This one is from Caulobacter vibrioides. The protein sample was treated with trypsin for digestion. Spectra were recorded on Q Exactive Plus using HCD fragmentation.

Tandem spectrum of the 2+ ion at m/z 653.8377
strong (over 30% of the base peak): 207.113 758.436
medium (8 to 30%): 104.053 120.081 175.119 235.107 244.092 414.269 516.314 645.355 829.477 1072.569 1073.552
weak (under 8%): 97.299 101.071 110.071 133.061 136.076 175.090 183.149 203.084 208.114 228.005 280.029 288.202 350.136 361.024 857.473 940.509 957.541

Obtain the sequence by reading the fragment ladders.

Since the precursor at m/z 653.8377 has charge 2+, its neutral mass is 1305.661 Da.

y ladder, starting at 19.018 for water plus a proton, read from the C-terminus:
y1 175.119: +156.101 = R
y2 288.202: +113.083 = L/I
y4 516.314: +228.112 = a mass that would fit D + L/I, or E + V, or M + P
y5 645.355: +129.041 = E
y6 758.436: +113.081 = L/I
y7 829.477: +71.041 = A
y8 957.541: +128.064 = Q
y9 1072.569: +115.028 = D
Gap from the last y ion to MH+: 234.10 = a mass that would fit A + Y, or F + S, or H + P

b ladder, starting at 1.007 for a proton, read from the N-terminus:
b2 235.107: +234.100 = a mass that would fit A + Y, or F + S, or H + P
b3 350.136: +115.029 = D

Reading, N- to C-terminus: <gap 234.100>DQALE<gap 228.112>LR (unresolved stretches are given as masses). L is written for L/I.

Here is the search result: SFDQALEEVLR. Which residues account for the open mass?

234.100 = SF (calculated 234.100)
228.112 = EV (calculated 228.111)
Total: 1305.656 Da calculated, 1305.661 Da from the precursor.

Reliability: confident
Labelled peaks: immonium Q 101.071, immonium F 120.081, y1+ 175.119, a2+ 207.113, a2+ iso1 208.114, b2+ 235.107, int. DQ 244.092, y2+ 288.202, b3+ 350.136, y4+ 516.314, y5+ 645.355, y6+ 758.436, y7+ 829.477, y8-NH3+ 940.509, y8+ 957.541, y9+ 1072.569